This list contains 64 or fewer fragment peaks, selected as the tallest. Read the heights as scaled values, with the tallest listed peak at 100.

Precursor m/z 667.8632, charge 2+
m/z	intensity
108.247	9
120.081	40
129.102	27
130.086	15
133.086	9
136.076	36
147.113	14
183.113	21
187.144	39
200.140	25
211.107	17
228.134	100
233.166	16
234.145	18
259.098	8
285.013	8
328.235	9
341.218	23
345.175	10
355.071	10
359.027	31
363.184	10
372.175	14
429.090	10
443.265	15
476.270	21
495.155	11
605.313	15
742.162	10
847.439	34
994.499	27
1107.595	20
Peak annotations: {"immonium F": 120.081, "y1-H2O": 129.102, "y1-NH3": 130.086, "y1": 147.113, "a2": 200.140, "b2-NH3": 211.107, "b2": 228.134, "y2": 234.145, "b3": 341.218, "y3-H2O": 345.175, "y3": 363.184, "internal IEE": 372.175, "y4": 476.270, "y5": 605.313, "y7": 847.439, "y8": 994.499, "y9": 1107.595}
Best hit: INLFIEELESK (very high)
PTMs: none; Theoretical neutral mass: 1333.7129 Da; Mass error: -0.8 ppm; Matched intensity: 64%; Protein: cysteine--tRNA ligase (H312_00755, A0A059F4F3); Species: Anncaliia algerae; Precursor neutral mass: 1333.712 Da

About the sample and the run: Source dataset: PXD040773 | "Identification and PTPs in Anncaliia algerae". Derived from Anncaliia algerae. Spores germinated 2 h at 20 °C; polar tubes sonicated and purified by centrifugation; proteins extracted (total SDS/DTT, SDS, or sequential SDS then DTT), trypsin digested; nano-LC C18, Q Exactive HF-X, data-dependent acquisition, Mascot search. Conditions of this sample: material: purified polar tubes from germinated spores; extract: total extract: 2.5% SDS with 100 mM DTT. Enzyme used for proteolysis: trypsin. Fragmentation technique: HCD.